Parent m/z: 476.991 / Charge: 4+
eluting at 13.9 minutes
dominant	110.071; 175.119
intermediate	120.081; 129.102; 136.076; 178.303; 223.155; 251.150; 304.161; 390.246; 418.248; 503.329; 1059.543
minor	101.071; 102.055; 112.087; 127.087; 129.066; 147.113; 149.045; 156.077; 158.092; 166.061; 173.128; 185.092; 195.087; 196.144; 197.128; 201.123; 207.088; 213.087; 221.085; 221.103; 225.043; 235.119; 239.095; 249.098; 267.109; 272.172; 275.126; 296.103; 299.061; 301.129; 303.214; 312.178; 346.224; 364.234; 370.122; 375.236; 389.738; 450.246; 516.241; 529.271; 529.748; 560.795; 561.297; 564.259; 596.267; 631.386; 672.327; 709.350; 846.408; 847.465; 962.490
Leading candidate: HLISEEHPDSEQISKR
Reliability: 99%
Modified residues: none; Share of listed intensity explained: 57%; Bonds covered: 11 of 15; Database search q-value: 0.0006
Ion assignments:
101.07  Imm-Q
102.06  Imm-E
110.07  Imm-H
112.09  Imm-R-NH3
158.09  y1-NH3
173.13  internal IS-CO
175.12  y1
185.09  internal PD-CO
201.12  internal IS
213.09  internal PD
223.16  a2
235.12  internal HP
249.10  internal EH-H2O
251.15  b2
267.11  internal EH
303.21  y2
346.22  b3-H2O
364.23  b3
390.25  y3
503.33  y4
529.75  b9^2
564.26  b10-H2O^2
631.39  y5
709.35  b6
846.41  b7
847.47  y7
962.49  y8
1059.54  y9

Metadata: Sample species: Scylla paramamosain. The protease here was trypsin. Setup: Orbitrap Fusion Lumos, HCD.